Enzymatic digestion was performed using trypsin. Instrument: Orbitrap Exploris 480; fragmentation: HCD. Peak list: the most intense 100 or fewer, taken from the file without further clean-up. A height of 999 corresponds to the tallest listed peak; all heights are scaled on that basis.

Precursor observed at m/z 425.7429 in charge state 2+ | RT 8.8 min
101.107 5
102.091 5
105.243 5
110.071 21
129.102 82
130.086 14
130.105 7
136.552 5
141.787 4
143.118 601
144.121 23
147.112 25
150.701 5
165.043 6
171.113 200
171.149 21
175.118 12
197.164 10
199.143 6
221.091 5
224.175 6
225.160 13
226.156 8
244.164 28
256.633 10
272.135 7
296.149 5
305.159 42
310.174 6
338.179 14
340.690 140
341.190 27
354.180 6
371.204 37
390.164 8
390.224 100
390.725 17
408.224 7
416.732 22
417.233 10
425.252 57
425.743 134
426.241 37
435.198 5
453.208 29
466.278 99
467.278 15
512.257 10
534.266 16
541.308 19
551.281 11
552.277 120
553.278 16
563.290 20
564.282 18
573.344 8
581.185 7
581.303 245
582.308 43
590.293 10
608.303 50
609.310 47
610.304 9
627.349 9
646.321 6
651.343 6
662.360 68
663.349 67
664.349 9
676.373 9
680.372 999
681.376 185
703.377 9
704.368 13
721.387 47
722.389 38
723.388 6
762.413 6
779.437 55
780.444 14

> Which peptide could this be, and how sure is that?
AVVDRYK (near certain)

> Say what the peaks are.
147.112 y(1); 310.174 y(2); 466.278 y(3); 581.303 y(4); 680.372 y(5); 340.690 y(5)^2; 779.437 y(6); 390.224 y(6)^2; 171.113 b(2); 541.308 b(5); 704.368 b(6); 129.102 y(1)-H2O; 130.086 y(1)-NH3; 563.290 y(4)-H2O; 564.282 y(4)-NH3; 662.360 y(5)-H2O; 663.349 y(5)-NH3; 762.413 y(6)-NH3; 143.118 a(2); 676.373 a(6); 416.732 p-H2O^2; 425.743 p^2; 171.149 VV-CO internal; 199.143 VV internal; 272.135 DR internal; 371.204 VDR internal; 435.198 DRY internal; 534.266 VDRY internal; 101.107 imm(K); 130.105 y(1)-H2O 13C; 144.121 a(2) 13C; 341.190 y(5)^2 13C; 390.725 y(6)^2 13C; 417.233 p-H2O^2 13C; 426.241 p^2 13C; 467.278 y(3) 13C; 582.308 y(4) 13C; 664.349 y(5)-NH3 13C; 681.376 y(5) 13C; 780.444 y(6) 13C

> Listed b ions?
b2, b5 and b6.

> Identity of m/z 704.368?
Peak at m/z 704.368, assigned b(6): the first 6 residues (AVVDRY), charge 1+.